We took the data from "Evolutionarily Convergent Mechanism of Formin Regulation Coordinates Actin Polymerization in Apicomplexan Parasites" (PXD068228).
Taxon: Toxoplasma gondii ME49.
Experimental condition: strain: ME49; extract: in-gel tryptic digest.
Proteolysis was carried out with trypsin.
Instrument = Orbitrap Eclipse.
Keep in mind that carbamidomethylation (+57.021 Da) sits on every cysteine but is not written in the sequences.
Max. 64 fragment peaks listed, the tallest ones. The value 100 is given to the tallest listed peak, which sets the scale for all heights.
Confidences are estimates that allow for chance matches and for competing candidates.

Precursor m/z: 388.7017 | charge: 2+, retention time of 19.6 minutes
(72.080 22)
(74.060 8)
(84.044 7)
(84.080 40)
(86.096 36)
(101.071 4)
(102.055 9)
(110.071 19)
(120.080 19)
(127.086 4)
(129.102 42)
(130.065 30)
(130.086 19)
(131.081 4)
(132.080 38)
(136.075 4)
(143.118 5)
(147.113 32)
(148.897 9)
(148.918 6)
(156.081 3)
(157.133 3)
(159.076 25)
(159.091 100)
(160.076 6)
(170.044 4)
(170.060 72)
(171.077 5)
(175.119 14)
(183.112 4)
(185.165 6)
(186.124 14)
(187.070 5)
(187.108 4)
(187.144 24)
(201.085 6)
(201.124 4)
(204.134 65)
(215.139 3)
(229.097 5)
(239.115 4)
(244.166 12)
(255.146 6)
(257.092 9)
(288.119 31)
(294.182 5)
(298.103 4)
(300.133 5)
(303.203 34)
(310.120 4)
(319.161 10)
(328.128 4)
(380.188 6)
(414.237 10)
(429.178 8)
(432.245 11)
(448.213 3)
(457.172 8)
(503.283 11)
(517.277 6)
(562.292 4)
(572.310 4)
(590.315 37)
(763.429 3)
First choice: WSAEVGK [firm]
Mods: none; Elemental formula: C35H53N9O11; Calculated monoisotopic mass: 775.3865 Da; Explained intensity: 51%; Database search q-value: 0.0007; From protein: Microtubule associated protein SPM2 (SPM2, S8GR18); Position in protein: 136-142; Protein's organism: Toxoplasma gondii; Precursor neutral mass: 775.389 Da; Order taken from the database: none
Identified fragments: immonium W 159.091; y(2) 204.134; y(1)-H2O 129.102; immonium K-NH3 84.080; y(6) 590.315; y(3) 303.203; y(1) 147.113; internal SAE 288.119; immonium V 72.080; y(1)-NH3 130.086; y(2)-H2O 186.124; y(4) 432.245; y(5) 503.283; y(4)-H2O 414.237; immonium E 102.055; immonium E-H2O 84.044; parent-NH3++ 380.188; y(2)-NH3 187.108; y(6)-H2O 572.310